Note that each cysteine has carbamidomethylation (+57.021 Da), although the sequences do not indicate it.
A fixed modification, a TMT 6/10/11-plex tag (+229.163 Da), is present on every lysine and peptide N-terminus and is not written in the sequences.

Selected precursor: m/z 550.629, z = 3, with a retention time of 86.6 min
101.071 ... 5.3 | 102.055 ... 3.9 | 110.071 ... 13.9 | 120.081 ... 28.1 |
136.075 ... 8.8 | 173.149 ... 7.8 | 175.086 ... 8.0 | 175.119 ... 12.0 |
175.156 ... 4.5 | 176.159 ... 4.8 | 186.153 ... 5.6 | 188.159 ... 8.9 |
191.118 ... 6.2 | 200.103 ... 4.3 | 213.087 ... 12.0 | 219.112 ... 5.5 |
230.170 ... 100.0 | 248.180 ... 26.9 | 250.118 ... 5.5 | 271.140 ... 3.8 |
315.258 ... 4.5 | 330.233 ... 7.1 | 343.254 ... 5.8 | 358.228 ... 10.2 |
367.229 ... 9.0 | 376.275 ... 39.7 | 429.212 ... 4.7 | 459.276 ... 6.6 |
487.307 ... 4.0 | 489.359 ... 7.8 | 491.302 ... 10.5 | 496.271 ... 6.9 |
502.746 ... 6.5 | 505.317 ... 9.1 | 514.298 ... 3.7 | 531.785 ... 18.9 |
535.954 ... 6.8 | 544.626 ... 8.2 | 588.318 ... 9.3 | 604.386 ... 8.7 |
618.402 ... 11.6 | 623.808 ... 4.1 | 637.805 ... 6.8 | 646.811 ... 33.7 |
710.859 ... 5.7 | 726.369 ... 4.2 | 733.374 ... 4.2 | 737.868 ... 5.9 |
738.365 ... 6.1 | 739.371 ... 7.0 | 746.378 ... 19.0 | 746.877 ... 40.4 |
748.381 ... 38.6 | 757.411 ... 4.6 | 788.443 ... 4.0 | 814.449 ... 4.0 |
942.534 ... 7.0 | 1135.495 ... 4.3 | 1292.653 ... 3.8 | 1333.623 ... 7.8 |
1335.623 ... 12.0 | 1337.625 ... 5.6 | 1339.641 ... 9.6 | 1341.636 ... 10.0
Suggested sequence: unassigned
Precursor neutral mass: 1648.865 Da

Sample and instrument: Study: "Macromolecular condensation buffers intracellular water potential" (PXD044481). The specimen is from Mus musculus. The sample: material: primary lung fibroblasts; tmt channels: control, hypoosmotic, hyperosmotic, low temperature, high temperature (duplicates) mixed in one run. Digestion of the proteins employed trypsin. Mass spectrometer: Q Exactive. Fragmentation method: HCD.